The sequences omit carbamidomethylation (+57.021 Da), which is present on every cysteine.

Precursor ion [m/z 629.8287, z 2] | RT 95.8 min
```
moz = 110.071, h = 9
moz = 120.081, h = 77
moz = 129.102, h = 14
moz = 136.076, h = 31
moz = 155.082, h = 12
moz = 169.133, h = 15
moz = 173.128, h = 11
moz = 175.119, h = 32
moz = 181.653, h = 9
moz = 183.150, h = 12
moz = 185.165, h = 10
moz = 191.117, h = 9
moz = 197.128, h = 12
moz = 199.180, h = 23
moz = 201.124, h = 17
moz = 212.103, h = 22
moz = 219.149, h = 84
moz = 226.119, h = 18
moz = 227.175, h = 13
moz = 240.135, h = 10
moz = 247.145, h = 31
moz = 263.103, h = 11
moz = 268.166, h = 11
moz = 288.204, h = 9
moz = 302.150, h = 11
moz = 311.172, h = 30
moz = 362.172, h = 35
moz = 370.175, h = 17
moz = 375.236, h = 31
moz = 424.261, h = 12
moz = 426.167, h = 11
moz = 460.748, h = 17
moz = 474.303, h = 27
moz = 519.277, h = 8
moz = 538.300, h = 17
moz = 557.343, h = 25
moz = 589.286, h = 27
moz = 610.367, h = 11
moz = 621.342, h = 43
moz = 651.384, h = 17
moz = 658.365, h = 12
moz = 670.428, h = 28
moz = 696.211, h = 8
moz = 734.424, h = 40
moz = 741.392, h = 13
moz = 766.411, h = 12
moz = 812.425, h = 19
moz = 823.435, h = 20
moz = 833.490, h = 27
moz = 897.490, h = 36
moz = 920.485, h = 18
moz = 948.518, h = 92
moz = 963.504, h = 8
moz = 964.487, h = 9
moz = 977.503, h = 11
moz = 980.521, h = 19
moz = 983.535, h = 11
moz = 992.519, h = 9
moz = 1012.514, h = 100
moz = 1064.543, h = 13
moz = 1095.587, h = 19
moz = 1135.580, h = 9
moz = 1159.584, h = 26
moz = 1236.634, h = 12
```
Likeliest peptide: VFDYLM[+15.9949]VSLR
Assignment confidence: 99%
Molecular formula: C58H91N13O16S | Cleavages seen: 9 of 9 | Source protein: Uncharacterized protein Rv3778c (Rv3778c, P9WQ67) | Residues: 303-312 | Stretches of unproven order: none
Marked peaks:
175.119 → y1
288.204 → y2
375.236 → y3
474.303 → y4
621.342 → y5
311.172 → y5++
734.424 → y6
897.490 → y7
1012.514 → y8
1159.584 → y9
247.145 → b2
362.172 → b3
557.343 → y5-CH4SO
670.428 → y6-CH4SO
833.490 → y7-CH4SO
948.518 → y8-CH4SO
1095.587 → y9-CH4SO
219.149 → a2
173.128 → int(SL-CO)
201.124 → int(SL)
263.103 → int(FD)
426.167 → int(FDY)
120.081 → immonium F
136.076 → immonium Y
Likely co-fragmented peptide: ILPNVITASGPGDLYTVR [z=3] - b2 227.175, y4 538.300, y5 651.384, y6 766.411, y7 823.435, y8 920.485, y9 977.503, y10 1064.543, y11 1135.580

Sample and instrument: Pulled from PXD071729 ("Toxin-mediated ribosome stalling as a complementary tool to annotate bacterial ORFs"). The sample comes from Mycobacterium tuberculosis H37Rv. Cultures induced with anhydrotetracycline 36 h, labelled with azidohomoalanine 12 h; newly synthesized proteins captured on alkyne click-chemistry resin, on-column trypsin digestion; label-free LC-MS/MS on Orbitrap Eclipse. Protein cleavage by trypsin. Mass spectrometer used: Orbitrap Eclipse.